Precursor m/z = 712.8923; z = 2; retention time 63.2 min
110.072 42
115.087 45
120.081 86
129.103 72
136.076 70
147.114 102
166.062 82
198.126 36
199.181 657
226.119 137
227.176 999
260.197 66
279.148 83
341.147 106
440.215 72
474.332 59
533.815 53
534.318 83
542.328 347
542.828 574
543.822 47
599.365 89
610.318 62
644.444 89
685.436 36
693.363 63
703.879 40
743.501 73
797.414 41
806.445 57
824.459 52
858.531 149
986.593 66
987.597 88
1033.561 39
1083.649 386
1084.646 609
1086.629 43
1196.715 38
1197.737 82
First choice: no reliable match
Precursor neutral mass: 1423.770 Da

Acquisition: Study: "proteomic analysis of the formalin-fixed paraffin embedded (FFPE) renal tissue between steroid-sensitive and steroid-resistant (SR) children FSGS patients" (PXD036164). Sample organism: Homo sapiens. Sample conditions: material: kidney biopsy, formalin-fixed paraffin-embedded; clinical group: focal segmental glomerulosclerosis (children). Digested with trypsin. Instrument: Q Exactive HF, HCD.